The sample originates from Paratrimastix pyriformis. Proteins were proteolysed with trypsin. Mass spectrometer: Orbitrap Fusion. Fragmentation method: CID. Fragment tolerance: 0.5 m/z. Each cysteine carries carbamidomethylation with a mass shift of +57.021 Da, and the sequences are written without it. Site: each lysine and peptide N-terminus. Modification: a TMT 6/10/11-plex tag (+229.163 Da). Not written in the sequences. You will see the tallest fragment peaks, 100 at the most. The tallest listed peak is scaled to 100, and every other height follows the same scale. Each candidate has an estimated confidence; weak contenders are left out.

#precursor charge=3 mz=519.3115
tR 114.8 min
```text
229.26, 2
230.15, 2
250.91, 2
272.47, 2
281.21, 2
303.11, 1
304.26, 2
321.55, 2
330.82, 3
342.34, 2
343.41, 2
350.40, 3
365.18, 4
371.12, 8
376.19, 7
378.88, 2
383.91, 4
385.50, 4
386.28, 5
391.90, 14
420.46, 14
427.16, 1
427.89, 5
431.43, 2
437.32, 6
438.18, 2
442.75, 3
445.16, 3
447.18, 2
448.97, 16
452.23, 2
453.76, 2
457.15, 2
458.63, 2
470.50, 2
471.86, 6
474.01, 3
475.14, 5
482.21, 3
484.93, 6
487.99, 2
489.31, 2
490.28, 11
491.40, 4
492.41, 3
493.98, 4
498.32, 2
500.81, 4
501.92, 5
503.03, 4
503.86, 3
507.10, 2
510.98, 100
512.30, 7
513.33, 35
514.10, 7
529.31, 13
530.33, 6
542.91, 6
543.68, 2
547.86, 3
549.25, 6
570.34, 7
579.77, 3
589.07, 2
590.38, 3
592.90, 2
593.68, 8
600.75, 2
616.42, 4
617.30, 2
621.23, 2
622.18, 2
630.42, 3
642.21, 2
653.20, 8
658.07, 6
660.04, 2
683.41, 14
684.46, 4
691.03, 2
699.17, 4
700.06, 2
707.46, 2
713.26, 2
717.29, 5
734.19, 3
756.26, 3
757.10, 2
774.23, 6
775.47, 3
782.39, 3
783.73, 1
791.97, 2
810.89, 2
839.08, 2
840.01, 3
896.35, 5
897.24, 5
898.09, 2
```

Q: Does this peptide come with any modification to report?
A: Modifications to report: none.

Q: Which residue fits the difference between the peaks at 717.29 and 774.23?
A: Measured gap 56.94 versus residue mass 57.02: a match to glycine (G).

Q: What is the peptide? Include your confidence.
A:
1) NLILVGGMGTPVR, almost certain, 99%

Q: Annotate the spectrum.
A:
- y(3), 371.12
- b(5)(2+), 391.90
- b(6)(2+), 420.46
- b(7)(2+), 448.97
- p-H2O(3+), 513.33
- y(5), 529.31
- y(5) isotope, 530.33
- b(3), 570.34
- b(4), 683.41
- b(4) isotope, 684.46
- y(7), 717.29
- y(8), 774.23
- b(5), 782.39

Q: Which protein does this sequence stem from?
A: Uncharacterized protein (PAPYR_6508, A0ABQ8UHC5), residues 196 to 208.

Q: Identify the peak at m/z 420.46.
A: Peak at m/z 420.46, assigned b(6)(2+): the first 6 residues (NLILVG), charge 2+.

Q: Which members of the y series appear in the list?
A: y3, y5, y7 and y8.

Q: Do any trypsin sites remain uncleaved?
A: None.